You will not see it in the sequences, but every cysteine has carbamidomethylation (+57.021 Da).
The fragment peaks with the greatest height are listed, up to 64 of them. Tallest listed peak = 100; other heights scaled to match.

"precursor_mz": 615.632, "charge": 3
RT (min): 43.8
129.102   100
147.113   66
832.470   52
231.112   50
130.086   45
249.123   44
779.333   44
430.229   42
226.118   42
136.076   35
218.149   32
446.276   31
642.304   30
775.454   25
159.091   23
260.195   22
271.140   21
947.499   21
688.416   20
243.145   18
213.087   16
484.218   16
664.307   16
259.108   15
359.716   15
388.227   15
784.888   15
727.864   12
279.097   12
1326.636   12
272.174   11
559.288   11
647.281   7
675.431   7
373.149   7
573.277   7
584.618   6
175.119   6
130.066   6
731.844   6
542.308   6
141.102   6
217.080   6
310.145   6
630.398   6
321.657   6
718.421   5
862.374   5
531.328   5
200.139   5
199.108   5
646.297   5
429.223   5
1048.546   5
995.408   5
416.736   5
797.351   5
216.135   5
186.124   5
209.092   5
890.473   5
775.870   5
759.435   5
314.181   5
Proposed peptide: EFNKYDTDGSK(+114.04)WIK 99%
Mods: a diglycine remnant of ubiquitin on K11 | Molecular formula: C83H121N21O27 | Calculated monoisotopic mass: 1843.8741 Da | Intensity explained: 63% | Source protein: Actin-related protein 3 (Actr3, Q99JY9) | Residues whose order the peaks leave open: E1-F2, Y5-D6
Explained peaks:
129.102   100 "y1-H2O"
147.113   66 "y1"
832.470   52 "y6"
231.112   50 "?"
130.086   45 "y1-NH3"
249.123   44 "a2"
779.333   44 "b6-H2O"
430.229   42 "?"
226.118   42 "?"
136.076   35 "Y immonium"
218.149   32 "?"
446.276   31 "y3"
642.304   30 "?"
775.454   25 "y5"
159.091   23 "W immonium"
260.195   22 "y2"
271.140   21 "?"
947.499   21 "y7"
688.416   20 "y4"
243.145   18 "int. NK"
213.087   16 "?"
484.218   16 "?"
664.307   16 "b5-H2O"
259.108   15 "b2-H2O"
359.716   15 "?"
388.227   15 "y5²⁺"
784.888   15 "y12²⁺"
727.864   12 "y11²⁺"
279.097   12 "int. YD"
1326.636   12 "y10"
272.174   11 "?"
559.288   11 "?"
647.281   7 "?"
675.431   7 "?"
373.149   7 "b3-H2O"
573.277   7 "y9-H2O²⁺"
584.618   6 "?"
175.119   6 "?"
130.066   6 "?"
731.844   6 "?"
542.308   6 "int. K(+114.04)WI"
141.102   6 "?"
217.080   6 "int. DT"
310.145   6 "?"
630.398   6 "?"
321.657   6 "?"
718.421   5 "?"
862.374   5 "?"
531.328   5 "?"
200.139   5 "?"
199.108   5 "?"
646.297   5 "?"
429.223   5 "int. K(+114.04)W"
1048.546   5 "y8"
995.408   5 "b8-H2O"
416.736   5 "y6²⁺"
797.351   5 "b6"
216.135   5 "?"
186.124   5 "?"
209.092   5 "?"
890.473   5 "?"
775.870   5 "y12-H2O²⁺"
759.435   5 "?"
314.181   5 "?"

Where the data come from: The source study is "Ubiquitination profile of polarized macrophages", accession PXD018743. Sample organism: Mus musculus. Sample conditions: material: macrophages; treatment: vehicle (PBS); extract: K-ε-GG ubiquitin remnant peptide enrichment. Digest: trypsin. How were the spectra acquired? On Q Exactive, using HCD.